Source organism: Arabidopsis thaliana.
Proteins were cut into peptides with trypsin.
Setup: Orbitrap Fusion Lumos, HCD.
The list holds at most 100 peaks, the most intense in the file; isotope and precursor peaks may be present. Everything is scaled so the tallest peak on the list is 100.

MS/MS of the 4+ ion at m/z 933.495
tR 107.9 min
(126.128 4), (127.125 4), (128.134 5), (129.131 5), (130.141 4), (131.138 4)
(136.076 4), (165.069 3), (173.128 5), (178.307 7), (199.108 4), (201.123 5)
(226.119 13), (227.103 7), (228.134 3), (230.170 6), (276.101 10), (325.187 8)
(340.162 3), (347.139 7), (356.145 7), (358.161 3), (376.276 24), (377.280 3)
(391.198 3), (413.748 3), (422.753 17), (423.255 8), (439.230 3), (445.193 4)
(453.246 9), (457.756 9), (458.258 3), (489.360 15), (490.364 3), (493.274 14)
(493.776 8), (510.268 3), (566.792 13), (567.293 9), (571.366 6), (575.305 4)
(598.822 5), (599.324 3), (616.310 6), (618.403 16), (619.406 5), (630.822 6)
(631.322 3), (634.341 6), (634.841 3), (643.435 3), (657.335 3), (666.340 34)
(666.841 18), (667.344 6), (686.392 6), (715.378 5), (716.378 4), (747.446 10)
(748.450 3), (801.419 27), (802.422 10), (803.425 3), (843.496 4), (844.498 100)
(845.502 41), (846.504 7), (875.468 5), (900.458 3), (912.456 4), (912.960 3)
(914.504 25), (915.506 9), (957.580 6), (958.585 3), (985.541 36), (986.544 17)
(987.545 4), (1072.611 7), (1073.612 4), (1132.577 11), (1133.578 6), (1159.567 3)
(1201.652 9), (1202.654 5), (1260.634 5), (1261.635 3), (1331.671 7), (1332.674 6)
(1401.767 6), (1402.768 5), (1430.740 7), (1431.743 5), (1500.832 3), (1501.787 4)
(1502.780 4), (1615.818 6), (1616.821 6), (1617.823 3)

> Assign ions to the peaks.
{"126.128": "reporter ion", "127.125": "reporter ion", "128.134": "reporter ion", "129.131": "reporter ion", "130.141": "reporter ion", "131.138": "reporter ion", "136.076": "imm Y", "173.128": "int(SI-CO)", "199.108": "int(PE-CO)", "201.123": "int(SI)", "226.119": "int(PQ)", "227.103": "int(PE)", "228.134": "int(QV)", "230.170": "tag ion", "276.101": "int(M[Oxidation]Q)", "325.187": "int(PQV)", "340.162": "int(NPQ)", "347.139": "int(AM[Oxidation]Q)", "356.145": "int(PEE)", "358.161": "int(IED)", "376.276": "y1", "377.280": "y1 isotope", "391.198": "int(VQY)", "413.748": "y5-H2O++", "422.753": "y5++", "423.255": "y5++ isotope", "439.230": "int(NPQV)", "445.193": "int(SIED)", "453.246": "int(PQVQ)", "489.360": "y2", "490.364": "y2 isotope", "571.366": "b3", "616.310": "int(PQVQY)", "618.403": "y3", "619.406": "y3 isotope", "686.392": "b4", "715.378": "int(PQVQYV)", "716.378": "int(PQVQYV) isotope", "747.446": "y4", "748.450": "y4 isotope", "801.419": "b5", "802.422": "b5 isotope", "803.425": "b5 2nd isotope", "844.498": "y5", "845.502": "y5 isotope", "846.504": "y5 2nd isotope", "914.504": "b6", "915.506": "b6 isotope", "957.580": "y6", "958.585": "y6 isotope", "985.541": "b7", "986.544": "b7 isotope", "987.545": "b7 2nd isotope", "1072.611": "y7", "1073.612": "y7 isotope", "1132.577": "b8", "1133.578": "b8 isotope", "1201.652": "y8", "1202.654": "y8 isotope", "1260.634": "b9", "1261.635": "b9 isotope", "1331.671": "b10", "1332.674": "b10 isotope", "1401.767": "y10", "1402.768": "y10 isotope", "1430.740": "b11", "1431.743": "b11 isotope", "1500.832": "y11", "1501.787": "b12", "1502.780": "b12 isotope", "1615.818": "b13", "1616.821": "b13 isotope", "1617.823": "b13 2nd isotope"}

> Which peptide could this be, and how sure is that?
[TMT6plex]-ELVDDLAM[Oxidation]QAVANPQVQYVSIEDIPEEIK[TMT6plex] (near certain)

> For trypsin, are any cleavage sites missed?
None were missed.

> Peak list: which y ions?
y1, y2, y3, y4, y5, y6, y7, y8, y10 and y11.

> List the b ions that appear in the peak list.
b3, b4, b5, b6, b7, b8, b9, b10, b11, b12 and b13.